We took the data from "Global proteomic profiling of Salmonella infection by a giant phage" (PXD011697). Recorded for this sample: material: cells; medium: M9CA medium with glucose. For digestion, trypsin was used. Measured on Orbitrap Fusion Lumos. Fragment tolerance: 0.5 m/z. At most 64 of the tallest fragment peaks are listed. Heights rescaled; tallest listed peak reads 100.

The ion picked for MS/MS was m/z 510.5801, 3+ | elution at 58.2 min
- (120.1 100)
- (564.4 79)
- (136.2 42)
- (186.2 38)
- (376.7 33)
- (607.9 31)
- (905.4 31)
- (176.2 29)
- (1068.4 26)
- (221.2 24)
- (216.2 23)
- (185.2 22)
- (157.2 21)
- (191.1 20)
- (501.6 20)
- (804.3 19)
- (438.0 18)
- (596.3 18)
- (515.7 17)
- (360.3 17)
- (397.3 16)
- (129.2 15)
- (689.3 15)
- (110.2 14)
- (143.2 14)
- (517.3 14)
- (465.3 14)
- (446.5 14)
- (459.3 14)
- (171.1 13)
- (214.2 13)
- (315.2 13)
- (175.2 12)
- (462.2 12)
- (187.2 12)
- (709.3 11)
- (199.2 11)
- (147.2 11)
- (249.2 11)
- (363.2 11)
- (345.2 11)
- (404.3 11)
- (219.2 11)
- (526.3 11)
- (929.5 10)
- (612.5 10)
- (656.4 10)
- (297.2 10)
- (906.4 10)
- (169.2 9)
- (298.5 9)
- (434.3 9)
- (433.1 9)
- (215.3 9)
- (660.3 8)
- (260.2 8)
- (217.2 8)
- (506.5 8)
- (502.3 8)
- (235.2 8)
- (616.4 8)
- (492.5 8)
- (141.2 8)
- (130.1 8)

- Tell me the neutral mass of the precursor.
  1528.718 Da, where the mass equals 3 times (m/z − 1.00728).

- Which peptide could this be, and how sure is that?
  1. FTNVYTDYEHLK (99%)

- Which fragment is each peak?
  120.1 [imm F], 136.2 [imm Y], 905.4 [y7], 1068.4 [y8], 804.3 [y6], 397.3 [y3], 689.3 [y5], 462.2 [b4], 199.2 [y3++], 147.2 [y1], 249.2 [b2], 526.3 [y4], 906.4 [y7 isotope], 260.2 [y2]

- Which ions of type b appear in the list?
  b2 and b4.

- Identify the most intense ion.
  m/z: 120.1 | Ion: imm F | Description: the immonium ion of phenylalanine